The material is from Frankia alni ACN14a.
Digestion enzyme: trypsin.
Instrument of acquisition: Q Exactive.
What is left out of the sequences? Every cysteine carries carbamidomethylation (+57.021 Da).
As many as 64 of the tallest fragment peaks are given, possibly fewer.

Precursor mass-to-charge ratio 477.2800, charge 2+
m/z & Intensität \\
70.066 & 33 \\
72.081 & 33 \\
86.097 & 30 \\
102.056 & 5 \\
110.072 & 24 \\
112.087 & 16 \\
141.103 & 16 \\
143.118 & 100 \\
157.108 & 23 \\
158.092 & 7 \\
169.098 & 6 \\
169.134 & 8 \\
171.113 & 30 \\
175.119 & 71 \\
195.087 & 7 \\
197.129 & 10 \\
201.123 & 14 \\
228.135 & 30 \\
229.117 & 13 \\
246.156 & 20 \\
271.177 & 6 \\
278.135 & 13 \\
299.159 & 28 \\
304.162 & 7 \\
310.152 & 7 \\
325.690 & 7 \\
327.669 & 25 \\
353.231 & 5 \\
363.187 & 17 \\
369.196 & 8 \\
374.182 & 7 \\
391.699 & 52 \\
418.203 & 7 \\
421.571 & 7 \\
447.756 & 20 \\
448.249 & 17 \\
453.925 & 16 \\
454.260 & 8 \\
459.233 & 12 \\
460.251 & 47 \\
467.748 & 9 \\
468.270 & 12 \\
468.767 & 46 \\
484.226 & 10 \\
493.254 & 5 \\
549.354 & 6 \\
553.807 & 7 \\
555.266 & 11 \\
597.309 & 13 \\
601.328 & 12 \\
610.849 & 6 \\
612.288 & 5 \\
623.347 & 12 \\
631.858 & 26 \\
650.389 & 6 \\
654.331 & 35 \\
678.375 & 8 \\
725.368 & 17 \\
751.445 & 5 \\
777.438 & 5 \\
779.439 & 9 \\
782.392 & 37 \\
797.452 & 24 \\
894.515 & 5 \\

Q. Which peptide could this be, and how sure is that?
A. RPVPVTER
How sure: confident, 99%

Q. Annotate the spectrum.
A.
ion	m/z
y1	175.119
parent-NH3²⁺	468.767
V immonium	72.081
P immonium	70.066
y7	797.452
y1-H2O	157.108
R-NH3 immonium	112.087
y5	601.328
parent-H2O²⁺	468.270
b7	779.439
y1-NH3	158.092
y2	304.162
b5	549.354
b6	650.389
E immonium	102.056
b3	353.231
a7	751.445
Probably co-isolated: HRVEGVVVHGDAR (3+), giving y2 246.156, y4 418.203, y5 555.266, y6 654.331, b7 777.438